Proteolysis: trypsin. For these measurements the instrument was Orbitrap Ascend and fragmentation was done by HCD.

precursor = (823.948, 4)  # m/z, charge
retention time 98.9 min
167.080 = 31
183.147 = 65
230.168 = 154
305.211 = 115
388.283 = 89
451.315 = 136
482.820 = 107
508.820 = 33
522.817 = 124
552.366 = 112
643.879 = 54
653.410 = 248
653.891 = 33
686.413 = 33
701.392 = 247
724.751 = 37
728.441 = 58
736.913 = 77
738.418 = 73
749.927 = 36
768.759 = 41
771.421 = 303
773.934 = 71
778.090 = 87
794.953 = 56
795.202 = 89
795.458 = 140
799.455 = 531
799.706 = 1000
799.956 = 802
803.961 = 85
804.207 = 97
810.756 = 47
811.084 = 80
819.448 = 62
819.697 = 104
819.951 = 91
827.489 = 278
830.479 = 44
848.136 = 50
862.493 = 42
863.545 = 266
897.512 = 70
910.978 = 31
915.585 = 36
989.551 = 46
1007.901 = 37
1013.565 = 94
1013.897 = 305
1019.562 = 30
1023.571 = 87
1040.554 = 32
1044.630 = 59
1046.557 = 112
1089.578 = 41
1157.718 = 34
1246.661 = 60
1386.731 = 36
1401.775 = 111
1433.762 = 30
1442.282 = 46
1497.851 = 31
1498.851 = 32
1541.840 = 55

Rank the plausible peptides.
(+304.21)-LREVIEIEDAS(+79.97)PTK(+304.21)C(+57.02)PITTK(+304.21)
Confidence in the match: 99%

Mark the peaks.
intact tag: 305.211
y1: 451.315
b6²⁺: 522.817
y2: 552.366
b8²⁺: 643.879
y3: 653.410
b3-NH3: 686.413
b9²⁺: 701.392
y7²⁺: 728.441
b10²⁺: 736.913
b11-H3PO4²⁺: 771.421
parent-H3PO4⁴⁺: 799.455
parent-H3PO4⁴⁺+i: 799.706
parent-H3PO4⁴⁺+2i: 799.956
b15³⁺: 810.756
b15³⁺+i: 811.084
parent-H2O⁴⁺: 819.448
parent-NH3⁴⁺: 819.697
b12-H3PO4²⁺: 819.951
y9²⁺: 827.489
y5: 863.545
y11-H3PO4²⁺: 897.512
b5: 915.585
y6: 1023.571
b6: 1044.630
b7: 1157.718
b9: 1401.775
b11-H3PO4: 1541.840

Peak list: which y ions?
y1, y2, y3, y5, y6, y7 and y9.

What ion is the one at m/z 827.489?
The signal at m/z 827.489 corresponds to y9²⁺, namely the last 9 residues (PTKCPITTK), charge 2+.